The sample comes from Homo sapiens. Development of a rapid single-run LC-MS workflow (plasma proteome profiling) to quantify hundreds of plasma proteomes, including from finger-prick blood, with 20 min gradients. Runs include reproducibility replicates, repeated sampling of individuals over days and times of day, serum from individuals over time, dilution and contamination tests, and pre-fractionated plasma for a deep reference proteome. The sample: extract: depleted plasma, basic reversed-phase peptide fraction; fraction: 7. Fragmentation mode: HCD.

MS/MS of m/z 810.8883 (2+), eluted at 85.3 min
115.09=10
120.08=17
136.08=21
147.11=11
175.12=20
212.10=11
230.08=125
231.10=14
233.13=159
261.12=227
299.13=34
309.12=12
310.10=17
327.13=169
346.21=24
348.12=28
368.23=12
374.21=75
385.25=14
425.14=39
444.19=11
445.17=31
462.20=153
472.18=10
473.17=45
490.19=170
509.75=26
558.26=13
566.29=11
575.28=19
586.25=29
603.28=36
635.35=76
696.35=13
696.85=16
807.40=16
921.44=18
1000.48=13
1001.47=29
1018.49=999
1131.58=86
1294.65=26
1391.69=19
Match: DNPYIPNGDYSPLR
Assignment confidence: 99%
Elemental formula: C72H105N19O24
Mass error: +2.5 ppm
Organism: Homo sapiens
Order not fixed by the main ion series: D1-N2, G8-D9, Y10-S11, P12-L13
Assignments: 1018.49 y9, 261.12 internal PY, 490.19 b4, 327.13 b3, 233.13 internal PY-CO, 462.20 a4, 230.08 b2, 1131.58 y10, 635.35 y5, 374.21 internal PYI, 473.17 b4-NH3, 603.28 b5, 299.13 a3, 1001.47 y9-NH3, 586.25 b5-NH3, 1294.65 y11, 509.75 y9^2, 136.08 Y immonium, 175.12 y1, 1391.69 y12, 575.28 a5, 921.44 y8, 310.10 b3-NH3, 807.40 y7, 696.85 y12^2 13C, 385.25 y3, 696.35 y12^2, 1000.48 y9-H2O, 368.23 y3-NH3, 309.12 b3-H2O, 212.10 internal NP, 566.29 y10^2, 472.18 b4-H2O